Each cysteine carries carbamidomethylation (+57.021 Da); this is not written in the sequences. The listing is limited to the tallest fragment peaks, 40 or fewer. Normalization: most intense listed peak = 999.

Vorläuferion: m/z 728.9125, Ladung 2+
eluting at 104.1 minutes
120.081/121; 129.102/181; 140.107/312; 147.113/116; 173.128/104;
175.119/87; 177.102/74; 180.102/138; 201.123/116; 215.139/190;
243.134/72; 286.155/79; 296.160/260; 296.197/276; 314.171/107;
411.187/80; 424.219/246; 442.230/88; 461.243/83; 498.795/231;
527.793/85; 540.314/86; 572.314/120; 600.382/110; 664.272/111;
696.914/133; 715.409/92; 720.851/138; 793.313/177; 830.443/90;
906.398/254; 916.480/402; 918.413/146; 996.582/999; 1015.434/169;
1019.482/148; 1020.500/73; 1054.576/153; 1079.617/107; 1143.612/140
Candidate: VTIM[Oxidation]PK[Propionyl]DIQLAR
Estimated confidence: 0.90
Other possibilities: none in contention
Formula: C64H113N17O19S
Monoisotopic mass: 1455.8119 Da
Intensity explained: 40%
Cleavages seen: 6 of 11
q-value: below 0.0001
Precursor neutral mass: 1455.810 Da
Peak annotations: 173.128 -> a2+, 175.119 -> y1+, 201.123 -> b2+, 296.197 -> b3-H2O+, 461.243 -> b4+, 498.795 -> y8++, 540.314 -> y9-CH4SO++, 572.314 -> y9++, 600.382 -> y5+, 696.914 -> precursor-CH4SO++, 715.409 -> y6+, 996.582 -> y8+, 1079.617 -> y9-CH4SO+, 1143.612 -> y9+

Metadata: Organisms in this study: Escherichia coli and Homo sapiens. Sample details: strain: A549; material: cells; treatment: 4% formaldehyde fixation; dose: 1 mM labeling reagent; time: 30 min labeling; medium: Ham's F-12K with 10% FBS. Proteins were proteolysed with trypsin. Run on Orbitrap Eclipse, fragmented with HCD.